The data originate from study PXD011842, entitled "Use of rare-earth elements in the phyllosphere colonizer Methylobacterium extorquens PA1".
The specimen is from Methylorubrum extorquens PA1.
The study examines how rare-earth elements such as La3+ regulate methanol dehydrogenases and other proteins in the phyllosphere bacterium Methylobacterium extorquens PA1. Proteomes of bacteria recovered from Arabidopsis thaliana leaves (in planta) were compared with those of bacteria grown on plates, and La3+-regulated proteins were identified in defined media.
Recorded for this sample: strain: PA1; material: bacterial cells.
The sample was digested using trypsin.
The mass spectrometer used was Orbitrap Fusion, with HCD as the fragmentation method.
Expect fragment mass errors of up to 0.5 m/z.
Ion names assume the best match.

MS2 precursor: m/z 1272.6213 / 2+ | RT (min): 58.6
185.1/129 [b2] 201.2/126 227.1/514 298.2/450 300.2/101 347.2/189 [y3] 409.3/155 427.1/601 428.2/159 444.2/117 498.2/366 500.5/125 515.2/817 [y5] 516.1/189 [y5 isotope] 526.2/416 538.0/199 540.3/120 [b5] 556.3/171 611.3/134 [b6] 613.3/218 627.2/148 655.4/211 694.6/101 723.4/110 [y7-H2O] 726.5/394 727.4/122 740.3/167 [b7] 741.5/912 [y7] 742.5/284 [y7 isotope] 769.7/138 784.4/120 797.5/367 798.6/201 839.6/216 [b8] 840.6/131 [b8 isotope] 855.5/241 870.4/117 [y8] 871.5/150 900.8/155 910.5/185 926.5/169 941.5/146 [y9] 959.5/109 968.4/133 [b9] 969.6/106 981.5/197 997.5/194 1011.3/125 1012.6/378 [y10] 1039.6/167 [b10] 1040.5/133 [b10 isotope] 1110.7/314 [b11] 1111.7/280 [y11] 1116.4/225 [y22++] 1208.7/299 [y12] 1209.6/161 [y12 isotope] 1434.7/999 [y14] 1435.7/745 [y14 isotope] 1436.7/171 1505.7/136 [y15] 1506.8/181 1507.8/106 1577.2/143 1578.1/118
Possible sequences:
- IAEPEAEVEAAPEPVAAEPEPAAEK, 0.99
Elemental formula: C111H174N26O42
Precursor mass error: +0.1 ppm
Intensity explained: 49%
Cleavages seen: 17 of 24
Source protein: MucR family transcriptional regulator (BK022_13620, A0A1S1P548)
Species: Methylorubrum extorquens
Neutral mass: 2543.228 Da